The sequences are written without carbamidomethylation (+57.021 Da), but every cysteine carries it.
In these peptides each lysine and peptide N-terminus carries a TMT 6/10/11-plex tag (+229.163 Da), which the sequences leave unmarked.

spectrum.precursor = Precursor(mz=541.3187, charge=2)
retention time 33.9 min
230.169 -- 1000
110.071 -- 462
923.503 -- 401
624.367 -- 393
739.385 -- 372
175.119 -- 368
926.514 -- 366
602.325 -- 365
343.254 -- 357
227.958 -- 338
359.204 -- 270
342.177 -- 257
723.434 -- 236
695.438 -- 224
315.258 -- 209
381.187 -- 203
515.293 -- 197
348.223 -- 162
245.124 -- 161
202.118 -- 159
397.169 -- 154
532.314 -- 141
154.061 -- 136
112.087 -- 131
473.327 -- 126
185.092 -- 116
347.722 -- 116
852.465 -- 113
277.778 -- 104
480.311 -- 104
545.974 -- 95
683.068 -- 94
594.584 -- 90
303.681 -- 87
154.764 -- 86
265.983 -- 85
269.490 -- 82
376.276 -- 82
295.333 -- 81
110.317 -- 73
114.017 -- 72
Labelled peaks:
m/z 175.119: y1 +R
m/z 359.204: y3 +PS
m/z 515.293: y5 +GV
m/z 602.325: y6 +S
m/z 739.385: y7 +H
m/z 343.254: b1 +L
m/z 480.311: b2 +H
m/z 624.367: b4 +SG
m/z 723.434: b5 +V
m/z 245.124: y2-NH3
m/z 342.177: y3-NH3
m/z 303.681: b4-H2O 2+
m/z 315.258: a1
m/z 695.438: a5
m/z 532.314: precursor-H2O 2+
m/z 185.092: int. PS
m/z 381.187: int. HSGV
m/z 110.071: immonium H
m/z 112.087: immonium R-NH3
m/z 230.169: intact tag
Best candidate: LHSGVPSR
Certainty: secure, 99%
Monoisotopic mass: 1080.6243 Da | Intensity explained: 65% | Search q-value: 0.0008 | Observed mass: 1080.623 Da | Order not fixed by the main ion series: P6-S7

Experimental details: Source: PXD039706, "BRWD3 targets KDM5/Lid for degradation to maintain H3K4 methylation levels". Sample source (organism): Drosophila melanogaster. Sample conditions: material: embryos; time: 18-24 h after egg laying; extract: anti-HA immunoprecipitation; mixed conditions: BRWD3-HA IP and Oregon-R control IP, 3 replicates each. Proteolytic enzyme: trypsin. Spectra from Orbitrap Fusion, fragmentation method HCD.